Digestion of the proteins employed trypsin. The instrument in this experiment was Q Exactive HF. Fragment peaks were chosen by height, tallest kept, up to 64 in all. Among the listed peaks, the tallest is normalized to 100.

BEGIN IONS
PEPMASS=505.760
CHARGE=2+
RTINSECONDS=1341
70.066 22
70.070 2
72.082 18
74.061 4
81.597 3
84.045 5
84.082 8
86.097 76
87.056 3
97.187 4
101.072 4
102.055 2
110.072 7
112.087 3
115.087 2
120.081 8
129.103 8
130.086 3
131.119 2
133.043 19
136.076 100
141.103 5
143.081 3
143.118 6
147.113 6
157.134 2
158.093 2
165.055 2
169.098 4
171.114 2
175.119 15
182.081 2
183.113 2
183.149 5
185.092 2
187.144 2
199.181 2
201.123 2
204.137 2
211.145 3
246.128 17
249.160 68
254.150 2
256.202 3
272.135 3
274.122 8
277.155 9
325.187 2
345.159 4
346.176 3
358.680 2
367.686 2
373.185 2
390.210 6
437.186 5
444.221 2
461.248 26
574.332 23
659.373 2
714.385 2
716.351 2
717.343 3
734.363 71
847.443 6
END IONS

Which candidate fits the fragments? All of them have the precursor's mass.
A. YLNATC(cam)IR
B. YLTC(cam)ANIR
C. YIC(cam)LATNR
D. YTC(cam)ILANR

Candidate C, YIC(cam)LATNR. Match counts for b and y ions: 5 for A, 5 for B, 9 for C and 2 for D.

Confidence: very high, 99%
Matched peaks: 74.061 imm(T), 86.097 imm(L/I), 87.056 imm(N), 112.087 imm(R-NH3), 133.043 imm(C(cam)), 136.076 imm(Y), 158.093 y1-NH3, 175.119 y1, 246.128 internal IC(cam)-CO, 249.160 a2, 272.135 y2-NH3, 274.122 internal IC(cam), 277.155 b2, 345.159 internal C(cam)LA, 358.680 y6-H2O^2+, 367.686 y6^2+, 373.185 y3-NH3, 390.210 y3, 437.186 b3, 444.221 y4-NH3, 461.248 y4, 574.332 y5, 716.351 y6-H2O, 717.343 y6-NH3, 734.363 y6, 847.443 y7